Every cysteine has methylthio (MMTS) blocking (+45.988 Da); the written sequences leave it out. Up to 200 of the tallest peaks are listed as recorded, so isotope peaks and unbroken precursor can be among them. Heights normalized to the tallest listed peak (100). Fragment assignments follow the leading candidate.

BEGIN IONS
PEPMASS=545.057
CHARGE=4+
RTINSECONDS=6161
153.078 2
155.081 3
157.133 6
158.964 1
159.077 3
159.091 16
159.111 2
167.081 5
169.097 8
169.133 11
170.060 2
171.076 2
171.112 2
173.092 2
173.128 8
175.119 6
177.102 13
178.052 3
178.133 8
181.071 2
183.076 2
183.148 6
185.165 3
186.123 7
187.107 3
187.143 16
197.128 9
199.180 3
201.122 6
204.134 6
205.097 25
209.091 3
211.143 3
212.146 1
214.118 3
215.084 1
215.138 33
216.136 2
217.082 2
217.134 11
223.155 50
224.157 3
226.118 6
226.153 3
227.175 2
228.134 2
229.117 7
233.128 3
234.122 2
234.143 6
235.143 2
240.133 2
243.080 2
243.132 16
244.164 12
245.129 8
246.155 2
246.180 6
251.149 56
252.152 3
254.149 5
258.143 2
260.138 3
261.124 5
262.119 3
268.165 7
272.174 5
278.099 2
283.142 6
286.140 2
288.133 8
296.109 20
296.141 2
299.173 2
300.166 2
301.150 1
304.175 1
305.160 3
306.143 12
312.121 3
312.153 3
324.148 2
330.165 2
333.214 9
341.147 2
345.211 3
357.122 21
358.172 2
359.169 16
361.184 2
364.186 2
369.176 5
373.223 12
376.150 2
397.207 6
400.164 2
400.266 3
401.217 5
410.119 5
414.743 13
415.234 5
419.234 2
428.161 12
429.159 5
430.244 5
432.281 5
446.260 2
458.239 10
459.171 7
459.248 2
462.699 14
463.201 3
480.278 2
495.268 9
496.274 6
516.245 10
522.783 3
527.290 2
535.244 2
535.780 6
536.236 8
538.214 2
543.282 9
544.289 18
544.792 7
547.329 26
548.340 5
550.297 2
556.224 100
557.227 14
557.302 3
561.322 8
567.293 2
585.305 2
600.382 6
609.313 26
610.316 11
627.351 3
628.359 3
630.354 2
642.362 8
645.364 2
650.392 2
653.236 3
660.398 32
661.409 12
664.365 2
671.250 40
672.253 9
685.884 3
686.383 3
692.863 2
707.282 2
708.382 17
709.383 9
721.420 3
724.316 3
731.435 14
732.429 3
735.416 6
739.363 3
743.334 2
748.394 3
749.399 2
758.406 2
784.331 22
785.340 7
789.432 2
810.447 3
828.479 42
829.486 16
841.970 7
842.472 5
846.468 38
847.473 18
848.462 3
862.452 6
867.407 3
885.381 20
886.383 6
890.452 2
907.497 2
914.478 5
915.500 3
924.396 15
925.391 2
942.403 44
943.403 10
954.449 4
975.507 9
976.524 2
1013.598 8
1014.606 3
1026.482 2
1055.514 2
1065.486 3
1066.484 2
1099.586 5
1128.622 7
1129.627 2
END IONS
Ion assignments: 223.16 (a2), 224.16 (a2 13C), 246.18 (y2), 251.15 (b2), 252.15 (b2 13C), 268.17 (int(PAV)), 301.15 (int(KDG)), 305.16 (b5++), 333.21 (y3), 358.17 (int(NKD)), 359.17 (int(PFN)), 361.18 (int(FNV)), 397.21 (int(PAVE)), 414.74 (y8++), 432.28 (y4), 458.24 (int(PFNV)), 495.27 (b4), 496.27 (int(PAVEV)), 557.30 (int(PFNVV)), 561.32 (y5), 609.31 (b5), 610.32 (b5 13C), 660.40 (y6), 685.88 (y13++), 686.38 (y13++ 13C), 708.38 (b6), 709.38 (b6 13C), 731.44 (y7), 735.42 (y14++), 789.43 (b7-H2O), 828.48 (y8), 829.49 (y8 13C), 841.97 (y16++), 842.47 (y16++ 13C), 914.48 (b17-NH3++), 915.50 (y17++), 1013.60 (y10), 1014.61 (y10 13C), 1128.62 (y11), 1129.63 (y11 13C)
Match: HLPFNVVNKDGKPAVEVSVK
Estimated confidence: 99%
PTMs: none; Calculated monoisotopic mass: 2176.2004 Da; Share of listed intensity explained: 29%; Source protein: Endoplasmic reticulum chaperone BiP (KAR2, P16474); Species: Saccharomyces cerevisiae; Order not shown by the fragments: H1-L2, N8-K9, G11-K12, V19-K20

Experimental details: Sample: Saccharomyces cerevisiae. Experimental condition: material: whole cell lysate, affinity pulldown eluate; medium: YPD; time: mid-exponential phase. Cleaved with trypsin. Data acquired on Q Exactive.